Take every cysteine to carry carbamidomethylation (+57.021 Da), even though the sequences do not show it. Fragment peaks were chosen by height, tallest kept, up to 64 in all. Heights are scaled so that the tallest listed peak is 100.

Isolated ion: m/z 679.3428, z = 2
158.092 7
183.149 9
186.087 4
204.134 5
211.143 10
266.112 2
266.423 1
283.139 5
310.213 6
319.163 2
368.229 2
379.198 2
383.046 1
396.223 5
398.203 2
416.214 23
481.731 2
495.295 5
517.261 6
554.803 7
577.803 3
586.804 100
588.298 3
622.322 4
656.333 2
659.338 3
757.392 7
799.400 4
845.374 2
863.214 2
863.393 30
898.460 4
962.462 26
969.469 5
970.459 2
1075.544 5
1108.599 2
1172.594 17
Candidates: no confident match

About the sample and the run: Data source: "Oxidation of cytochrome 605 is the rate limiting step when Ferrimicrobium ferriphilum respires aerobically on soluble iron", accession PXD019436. The sample was sourced from Ferrimicrobium acidiphilum DSM 19497. The sample: strain: DSM 19497; material: cells. Protease for the digest: trypsin. The instrument in this experiment was Orbitrap Fusion; ions were fragmented by HCD.